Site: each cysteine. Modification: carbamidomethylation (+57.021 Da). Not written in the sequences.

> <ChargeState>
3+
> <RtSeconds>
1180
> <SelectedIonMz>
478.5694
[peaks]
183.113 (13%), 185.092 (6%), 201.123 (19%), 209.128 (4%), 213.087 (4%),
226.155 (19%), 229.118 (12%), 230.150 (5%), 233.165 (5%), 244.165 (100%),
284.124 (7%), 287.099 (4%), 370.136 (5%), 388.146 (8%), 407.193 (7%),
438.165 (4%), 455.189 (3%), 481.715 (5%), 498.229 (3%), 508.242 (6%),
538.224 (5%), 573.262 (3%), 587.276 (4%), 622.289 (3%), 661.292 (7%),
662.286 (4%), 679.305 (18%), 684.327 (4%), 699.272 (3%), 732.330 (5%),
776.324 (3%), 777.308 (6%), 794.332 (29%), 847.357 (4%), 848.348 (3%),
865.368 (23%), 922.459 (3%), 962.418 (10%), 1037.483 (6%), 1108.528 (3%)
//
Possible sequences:
* IDPAS[Formyl]GNTKYDPK	0.30
* IDPASGNTK[Formyl]YDPK	0.05
Precursor neutral mass: 1432.686 Da
Assignments for the first candidate: 244.165 = y2, 226.155 = y2-H2O, 201.123 = a2, 229.118 = b2, 388.146 = S[Formyl]GNT internal, 284.124 = DPA internal, 407.193 = KYD internal, 508.242 = TKYD internal, 1037.483 = y9, 287.099 = S[Formyl]GN internal, 922.459 = y8, 455.189 = PAS[Formyl]GN internal, 1108.528 = y10

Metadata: The digesting enzyme was trypsin. Acquisition: HCD on Q Exactive.